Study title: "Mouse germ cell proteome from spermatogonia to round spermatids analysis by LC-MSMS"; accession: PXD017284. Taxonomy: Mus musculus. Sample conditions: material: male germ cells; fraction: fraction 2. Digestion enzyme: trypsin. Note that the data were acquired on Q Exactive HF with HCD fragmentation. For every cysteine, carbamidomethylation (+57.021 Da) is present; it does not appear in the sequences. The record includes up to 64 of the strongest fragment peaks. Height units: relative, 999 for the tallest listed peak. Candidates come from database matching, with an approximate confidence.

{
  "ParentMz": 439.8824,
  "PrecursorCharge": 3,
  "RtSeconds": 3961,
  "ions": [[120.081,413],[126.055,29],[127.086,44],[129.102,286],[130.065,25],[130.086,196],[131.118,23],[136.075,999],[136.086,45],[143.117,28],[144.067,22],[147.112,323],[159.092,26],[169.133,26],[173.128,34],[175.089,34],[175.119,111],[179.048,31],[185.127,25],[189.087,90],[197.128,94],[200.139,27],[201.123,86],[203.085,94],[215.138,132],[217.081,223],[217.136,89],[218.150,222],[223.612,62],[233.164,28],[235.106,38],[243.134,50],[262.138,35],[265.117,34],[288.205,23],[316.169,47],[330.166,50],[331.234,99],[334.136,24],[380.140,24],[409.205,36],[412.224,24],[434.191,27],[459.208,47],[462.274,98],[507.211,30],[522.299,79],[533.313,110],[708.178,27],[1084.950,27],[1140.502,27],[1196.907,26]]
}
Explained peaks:
| m/z | ion |
|---|---|
| 147.112 | y1 +K |
| 218.150 | y2 +A |
| 331.234 | y3 +L |
| 462.274 | y4 +M |
| 533.313 | y5 +A |
| 217.081 | b2 +SE |
| 330.166 | b3 +I |
| 459.208 | b4 +E |
| 129.102 | y1-H2O |
| 130.086 | y1-NH3 |
| 200.139 | y2-H2O |
| 201.123 | y2-NH3 |
| 189.087 | a2 |
| 175.089 | internal-AM-CO |
| 185.127 | internal-LA |
| 203.085 | internal-AM |
| 215.138 | internal-EI-CO |
| 235.106 | internal-YA |
| 243.134 | internal-EI |
| 316.169 | internal-AML |
| 136.075 | imm Y |
Peptide candidates:
- SEIEYYAMLAK 99%
Mods: none; Molecular formula: C60H92N12O19S; Matched intensity: 68%; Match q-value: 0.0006; Source protein: Large ribosomal subunit protein eL30 (Rpl30, P62889); Order not fixed by the main ion series: S1-E2